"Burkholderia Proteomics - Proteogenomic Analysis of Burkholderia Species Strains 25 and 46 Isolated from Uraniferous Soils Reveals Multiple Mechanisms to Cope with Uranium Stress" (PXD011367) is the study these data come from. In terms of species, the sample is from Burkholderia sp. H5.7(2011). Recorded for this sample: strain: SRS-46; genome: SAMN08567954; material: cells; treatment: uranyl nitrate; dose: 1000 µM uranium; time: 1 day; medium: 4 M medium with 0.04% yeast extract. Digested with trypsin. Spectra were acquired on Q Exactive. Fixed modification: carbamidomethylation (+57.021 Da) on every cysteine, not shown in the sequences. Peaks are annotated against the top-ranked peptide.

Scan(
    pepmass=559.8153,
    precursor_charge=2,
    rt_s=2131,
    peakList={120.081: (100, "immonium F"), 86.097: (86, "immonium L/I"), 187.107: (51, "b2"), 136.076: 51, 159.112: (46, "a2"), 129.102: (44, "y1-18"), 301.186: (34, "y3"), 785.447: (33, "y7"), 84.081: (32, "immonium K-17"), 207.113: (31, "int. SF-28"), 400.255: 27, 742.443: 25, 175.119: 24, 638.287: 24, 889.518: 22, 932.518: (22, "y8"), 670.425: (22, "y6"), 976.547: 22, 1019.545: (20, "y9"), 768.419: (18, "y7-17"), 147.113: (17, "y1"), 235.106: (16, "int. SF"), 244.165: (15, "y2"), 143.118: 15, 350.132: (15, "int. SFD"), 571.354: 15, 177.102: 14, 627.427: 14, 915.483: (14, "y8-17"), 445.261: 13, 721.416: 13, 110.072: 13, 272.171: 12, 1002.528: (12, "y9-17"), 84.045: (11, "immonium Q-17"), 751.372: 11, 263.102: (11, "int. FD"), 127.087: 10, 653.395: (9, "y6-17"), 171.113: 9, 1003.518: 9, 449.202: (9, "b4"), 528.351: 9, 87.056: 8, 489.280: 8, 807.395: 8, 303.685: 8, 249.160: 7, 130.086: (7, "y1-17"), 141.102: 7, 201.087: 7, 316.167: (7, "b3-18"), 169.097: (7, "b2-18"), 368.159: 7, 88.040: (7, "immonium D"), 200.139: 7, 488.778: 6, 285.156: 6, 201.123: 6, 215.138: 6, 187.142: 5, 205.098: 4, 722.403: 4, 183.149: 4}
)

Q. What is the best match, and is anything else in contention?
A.
1. VSFDIKQGPK (99%)

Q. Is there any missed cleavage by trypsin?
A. The peptide has 1, after K6.

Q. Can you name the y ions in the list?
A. y1, y2, y3, y6, y7, y8 and y9.